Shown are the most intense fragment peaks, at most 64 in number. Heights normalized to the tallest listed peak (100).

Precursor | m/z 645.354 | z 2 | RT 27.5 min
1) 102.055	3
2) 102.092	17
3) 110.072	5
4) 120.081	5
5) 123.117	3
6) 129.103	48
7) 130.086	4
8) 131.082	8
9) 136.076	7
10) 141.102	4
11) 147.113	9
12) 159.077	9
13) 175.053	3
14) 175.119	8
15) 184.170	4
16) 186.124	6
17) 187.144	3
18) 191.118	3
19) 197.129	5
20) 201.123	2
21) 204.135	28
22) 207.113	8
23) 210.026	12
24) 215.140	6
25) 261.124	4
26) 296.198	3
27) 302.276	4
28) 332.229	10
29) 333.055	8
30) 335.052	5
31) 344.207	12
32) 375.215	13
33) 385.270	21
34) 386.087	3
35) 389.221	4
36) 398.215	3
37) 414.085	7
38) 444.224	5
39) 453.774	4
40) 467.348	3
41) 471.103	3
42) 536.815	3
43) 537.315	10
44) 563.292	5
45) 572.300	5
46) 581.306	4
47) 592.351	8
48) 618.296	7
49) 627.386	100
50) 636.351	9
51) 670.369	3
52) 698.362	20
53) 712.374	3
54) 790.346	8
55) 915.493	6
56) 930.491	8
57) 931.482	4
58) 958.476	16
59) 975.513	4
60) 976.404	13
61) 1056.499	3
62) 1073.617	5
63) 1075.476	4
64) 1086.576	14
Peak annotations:
  147.113 y1
  204.135 y2
  332.229 y3
  592.351 y5
  915.493 y8
  375.215 b3
  698.362 b6
  398.215 b7^2+
  958.476 b8
  1086.576 b9
  572.300 b10^2+
  129.103 y1-H2O
  130.086 y1-NH3
  186.124 y2-H2O
  563.292 b10-H2O^2+
  191.118 a2
  670.369 a6
  930.491 a8
  636.351 prec-H2O^2+
  389.221 int PYK
  102.055 imm E
  120.081 imm F
  136.076 imm Y
Candidate: AFRPPEPYKGK (high)
Modifications: none; Chemical formula: C61H92N16O15; Share of listed intensity explained: 41%; Bonds covered: 6 of 10; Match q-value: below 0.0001

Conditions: The protease used was trypsin. Spectra were recorded on Q Exactive HF-X using HCD fragmentation.